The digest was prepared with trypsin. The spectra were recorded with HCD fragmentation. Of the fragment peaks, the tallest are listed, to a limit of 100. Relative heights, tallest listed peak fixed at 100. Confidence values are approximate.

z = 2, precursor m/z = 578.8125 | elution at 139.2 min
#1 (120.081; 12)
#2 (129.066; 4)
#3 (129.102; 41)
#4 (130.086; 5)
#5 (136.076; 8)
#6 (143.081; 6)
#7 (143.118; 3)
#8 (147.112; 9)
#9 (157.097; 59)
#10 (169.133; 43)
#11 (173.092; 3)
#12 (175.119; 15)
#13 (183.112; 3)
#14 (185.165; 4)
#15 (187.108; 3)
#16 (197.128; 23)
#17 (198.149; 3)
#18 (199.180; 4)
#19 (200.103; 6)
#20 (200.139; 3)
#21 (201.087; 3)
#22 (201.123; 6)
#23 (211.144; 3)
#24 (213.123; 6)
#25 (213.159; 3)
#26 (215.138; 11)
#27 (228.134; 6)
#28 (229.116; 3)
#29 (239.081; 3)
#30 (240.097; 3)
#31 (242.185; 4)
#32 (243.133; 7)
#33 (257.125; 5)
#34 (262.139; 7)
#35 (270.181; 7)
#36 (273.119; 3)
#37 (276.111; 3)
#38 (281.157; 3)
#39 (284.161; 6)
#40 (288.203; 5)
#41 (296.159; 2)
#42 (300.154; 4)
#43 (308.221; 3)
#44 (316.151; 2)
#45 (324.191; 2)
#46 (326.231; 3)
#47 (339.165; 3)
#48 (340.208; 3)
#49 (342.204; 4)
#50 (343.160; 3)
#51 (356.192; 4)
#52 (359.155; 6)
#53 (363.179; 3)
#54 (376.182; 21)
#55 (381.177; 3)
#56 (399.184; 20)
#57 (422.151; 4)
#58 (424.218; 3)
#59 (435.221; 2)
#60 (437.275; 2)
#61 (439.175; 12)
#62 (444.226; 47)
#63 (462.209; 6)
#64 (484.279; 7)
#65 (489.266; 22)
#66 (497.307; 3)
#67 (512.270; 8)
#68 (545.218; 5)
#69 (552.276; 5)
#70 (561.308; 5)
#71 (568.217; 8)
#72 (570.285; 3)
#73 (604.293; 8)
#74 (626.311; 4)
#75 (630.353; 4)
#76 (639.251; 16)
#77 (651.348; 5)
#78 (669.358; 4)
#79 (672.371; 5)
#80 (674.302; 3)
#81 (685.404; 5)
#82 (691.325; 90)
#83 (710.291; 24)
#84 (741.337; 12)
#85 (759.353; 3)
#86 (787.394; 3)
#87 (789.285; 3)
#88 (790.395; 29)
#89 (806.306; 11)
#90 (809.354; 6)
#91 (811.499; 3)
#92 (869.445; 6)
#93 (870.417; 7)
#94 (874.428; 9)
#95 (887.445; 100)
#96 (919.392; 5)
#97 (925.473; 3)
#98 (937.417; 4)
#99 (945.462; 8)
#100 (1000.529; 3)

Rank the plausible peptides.
(+43.01)-LIPVSDINDK - near certain, 99%

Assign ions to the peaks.
147.112: y1; 262.139: y2; 376.182: y3; 489.266: y4; 604.293: y5; 691.325: y6; 790.395: y7; 887.445: y8; 444.226: y8^2+; 1000.529: y9; 157.097: b1; 270.181: b2; 130.086: y1-NH3; 359.155: y3-NH3; 674.302: y6-NH3; 870.417: y8-NH3; 435.221: y8-H2O^2+; 129.102: a1; 242.185: a2; 169.133: internal PV-CO; 187.108: internal VS; 197.128: internal PV; 200.139: internal IN-CO; 201.123: internal DI-CO; 211.144: internal IP; 228.134: internal IN; 229.116: internal DI; 284.161: internal PVS; 316.151: internal SDI; 343.160: internal DIN; 399.184: internal PVSD; 512.270: internal PVSDI; 626.311: internal PVSDIN

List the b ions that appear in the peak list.
b1 and b2.

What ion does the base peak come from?
The ion y8 accounts for m/z 887.445: the last 8 residues (PVSDINDK), charge 1+.

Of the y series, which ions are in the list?
y1, y2, y3, y4, y5, y6, y7, y8 and y9.

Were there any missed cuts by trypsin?
No site was missed.